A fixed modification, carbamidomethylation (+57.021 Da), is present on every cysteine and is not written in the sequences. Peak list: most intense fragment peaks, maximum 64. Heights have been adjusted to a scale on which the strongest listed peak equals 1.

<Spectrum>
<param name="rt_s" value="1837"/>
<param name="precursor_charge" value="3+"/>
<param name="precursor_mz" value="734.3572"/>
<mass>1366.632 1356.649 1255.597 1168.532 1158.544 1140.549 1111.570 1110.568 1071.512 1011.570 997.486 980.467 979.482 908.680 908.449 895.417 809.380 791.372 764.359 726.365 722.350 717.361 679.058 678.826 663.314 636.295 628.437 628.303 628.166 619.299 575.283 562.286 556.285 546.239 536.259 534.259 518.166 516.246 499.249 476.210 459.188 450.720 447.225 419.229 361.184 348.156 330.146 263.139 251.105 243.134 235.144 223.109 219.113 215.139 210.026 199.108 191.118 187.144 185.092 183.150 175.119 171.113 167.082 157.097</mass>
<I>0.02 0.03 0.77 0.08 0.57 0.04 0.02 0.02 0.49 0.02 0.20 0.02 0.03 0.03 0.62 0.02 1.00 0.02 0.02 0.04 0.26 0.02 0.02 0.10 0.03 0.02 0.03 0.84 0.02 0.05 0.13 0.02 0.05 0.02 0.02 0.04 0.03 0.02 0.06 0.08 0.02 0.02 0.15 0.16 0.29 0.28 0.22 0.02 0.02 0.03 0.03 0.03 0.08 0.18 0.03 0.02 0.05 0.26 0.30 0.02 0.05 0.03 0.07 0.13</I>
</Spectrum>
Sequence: FAIENNCEILPCALHGTNK
Confidence: 0.85
Modified residues: only the fixed ones; Molecular formula: C94H149N27O30S2; Mass error: +4.2 ppm; Share of listed intensity explained: 10%; Cleavages seen: 7 of 18; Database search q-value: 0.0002; Residues the ladder does not order: F1-A2, I3-N5, N6-I9, C12-L14, G16-K19
Interpreted peaks:
* 191.12 = a_2
* 219.11 = b_2
* 419.23 = y_4
* 450.72 = y_8^2
* 499.25 = y_9^2
* 556.29 = y_5
* 575.28 = b_5
* 979.48 = y_9-H2O
* 980.47 = y_9-NH3
* 997.49 = y_9
* 1110.57 = y_10
* 1111.57 = y_10+i

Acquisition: Conditions of this sample: organism: Plasmodium falciparum; strain: NF54; extract: streptavidin pull-down of biotinylated proteins; method: nanoLC-MS/MS Orbitrap Exploris 480 DDA positive mode. The protease here was trypsin. For these spectra the fragmentation method was HCD.